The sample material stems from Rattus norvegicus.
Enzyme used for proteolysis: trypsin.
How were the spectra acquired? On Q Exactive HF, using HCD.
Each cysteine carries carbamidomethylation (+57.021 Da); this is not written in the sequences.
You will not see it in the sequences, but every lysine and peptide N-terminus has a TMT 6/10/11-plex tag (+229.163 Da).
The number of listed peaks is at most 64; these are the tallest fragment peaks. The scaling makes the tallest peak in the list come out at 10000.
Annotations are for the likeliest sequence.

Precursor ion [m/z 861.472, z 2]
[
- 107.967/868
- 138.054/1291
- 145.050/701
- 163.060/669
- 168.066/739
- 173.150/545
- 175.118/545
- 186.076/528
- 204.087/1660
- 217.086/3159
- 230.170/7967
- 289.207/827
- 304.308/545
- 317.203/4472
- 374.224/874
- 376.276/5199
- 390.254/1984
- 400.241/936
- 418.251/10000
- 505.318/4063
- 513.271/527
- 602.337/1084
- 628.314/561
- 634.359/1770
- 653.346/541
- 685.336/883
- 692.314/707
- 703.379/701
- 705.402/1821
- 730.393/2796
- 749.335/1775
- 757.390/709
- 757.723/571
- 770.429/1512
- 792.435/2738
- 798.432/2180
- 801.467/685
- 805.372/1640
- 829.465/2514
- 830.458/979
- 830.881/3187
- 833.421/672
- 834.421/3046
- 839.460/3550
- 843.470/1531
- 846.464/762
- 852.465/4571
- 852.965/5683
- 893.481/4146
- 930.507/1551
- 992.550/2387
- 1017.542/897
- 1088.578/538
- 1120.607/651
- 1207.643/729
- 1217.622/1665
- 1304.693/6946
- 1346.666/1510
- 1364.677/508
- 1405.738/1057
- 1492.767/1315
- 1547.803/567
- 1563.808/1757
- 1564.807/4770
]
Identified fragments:
376.276	y1 +K
505.318	y2 +E
634.359	y3 +E
705.402	y4 +A
792.435	y5 +S
893.481	y6 +T
992.550	y7 +V
1120.607	y8 +Q
1207.643	y9 +S
1304.693	y10 +P
1405.738	y11 +T
703.379	y11^2
317.203	b1 +S
418.251	b2 +T
602.337	b4 +PS
730.393	b5 +Q
829.465	b6 +V
930.507	b7 +T
1017.542	b8 +S
1088.578	b9 +A
1217.622	b10 +E
1346.666	b11 +E
400.241	b2-H2O
289.207	a1
390.254	a2
801.467	a6
852.465	precursor-H2O^2
852.965	precursor-NH3^2
513.271	int PSQVT
230.170	whole tag
Proposed sequence: STPSQVTSAEEK 0.99
PTMs: only the fixed ones
Matched intensity: 64%
Backbone bonds with an ion: 11 of 11
Precursor neutral mass: 1720.929 Da
Order not fixed by the main ion series: none